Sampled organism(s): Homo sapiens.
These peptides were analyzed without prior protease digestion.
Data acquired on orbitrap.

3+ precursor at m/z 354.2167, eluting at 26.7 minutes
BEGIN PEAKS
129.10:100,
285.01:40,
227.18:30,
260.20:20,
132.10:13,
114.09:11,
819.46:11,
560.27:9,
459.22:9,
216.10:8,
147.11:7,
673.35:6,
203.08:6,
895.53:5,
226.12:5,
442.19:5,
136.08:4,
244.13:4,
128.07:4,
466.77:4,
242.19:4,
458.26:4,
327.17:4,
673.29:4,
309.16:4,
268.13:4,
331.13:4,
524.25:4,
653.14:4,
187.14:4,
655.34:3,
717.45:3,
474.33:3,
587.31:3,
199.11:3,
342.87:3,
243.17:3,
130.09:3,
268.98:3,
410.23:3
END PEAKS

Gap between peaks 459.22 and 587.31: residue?
Between the peaks lies a gap of 128.09, matching lysine (K), for which the residue mass is 128.09.

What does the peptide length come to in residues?
Peptide length = 9 residues.

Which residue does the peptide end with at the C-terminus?
That is leucine or isoleucine (L/I).

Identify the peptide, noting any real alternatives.
- KSQDKTLKI (confidence 99%)

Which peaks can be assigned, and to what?
114.09 y1-H2O; 132.10 y1; 187.14 y3++; 199.11 b2-NH3; 242.19 y2-H2O; 243.17 y2-NH3; 260.20 y2; 327.17 b3-NH3; 331.13 int(SQD); 442.19 b4-NH3; 458.26 y8-NH3++; 459.22 b4; 466.77 y8++; 474.33 y4; 587.31 b5; 717.45 y6

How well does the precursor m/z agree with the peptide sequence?
The theoretical m/z is 354.2169, which gives an error of -0.5 ppm.

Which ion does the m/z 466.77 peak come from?
The annotation at m/z 466.77 is y8++, which stands for the last 8 residues (SQDKTLKI), charge 2+.

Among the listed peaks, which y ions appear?
y1, y2, y3, y4, y6 and y8.